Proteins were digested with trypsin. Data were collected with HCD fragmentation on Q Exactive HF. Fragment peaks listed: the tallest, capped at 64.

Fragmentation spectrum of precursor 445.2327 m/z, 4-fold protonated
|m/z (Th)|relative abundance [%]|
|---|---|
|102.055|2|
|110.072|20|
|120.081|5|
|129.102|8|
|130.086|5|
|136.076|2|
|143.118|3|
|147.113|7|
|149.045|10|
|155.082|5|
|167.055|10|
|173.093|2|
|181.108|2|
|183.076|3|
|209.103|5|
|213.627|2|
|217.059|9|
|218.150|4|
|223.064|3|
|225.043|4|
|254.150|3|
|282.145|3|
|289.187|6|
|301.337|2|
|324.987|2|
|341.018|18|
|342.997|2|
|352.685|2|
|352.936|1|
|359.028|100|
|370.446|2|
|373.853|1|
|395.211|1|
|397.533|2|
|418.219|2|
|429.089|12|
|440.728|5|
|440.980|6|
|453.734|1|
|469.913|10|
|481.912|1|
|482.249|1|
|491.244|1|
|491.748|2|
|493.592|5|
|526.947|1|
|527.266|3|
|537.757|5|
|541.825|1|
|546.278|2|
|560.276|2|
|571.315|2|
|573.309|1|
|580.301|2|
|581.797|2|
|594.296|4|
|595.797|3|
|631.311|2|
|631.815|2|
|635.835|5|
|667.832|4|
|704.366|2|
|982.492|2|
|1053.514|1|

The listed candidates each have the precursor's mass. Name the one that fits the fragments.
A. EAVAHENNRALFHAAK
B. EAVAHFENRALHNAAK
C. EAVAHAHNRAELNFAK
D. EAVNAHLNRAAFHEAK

The answer is A. b and y ions that find a matching peak: 10 for A, 7 for B, 6 for C and 4 for D.

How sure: 99%
Fragment matches: 147.113 (y1) | 218.150 (y2) | 289.187 (y3) | 213.627 (y4 2+) | 573.309 (y5) | 571.315 (y10 2+) | 635.835 (y11 2+) | 704.366 (y12 2+) | 469.913 (y12 3+) | 493.592 (y13 3+) | 370.446 (y13 4+) | 395.211 (y14 4+) | 129.102 (y1-H2O) | 130.086 (y1-NH3) | 183.076 (b2-H2O) | 282.145 (b3-H2O) | 537.757 (b10-H2O 2+) | 594.296 (b11-H2O 2+) | 667.832 (b12-H2O 2+) | 102.055 (a1) | 173.093 (a2) | 440.728 (p-H2O 4+) | 440.980 (p-NH3 4+) | 110.072 (H immonium) | 120.081 (F immonium)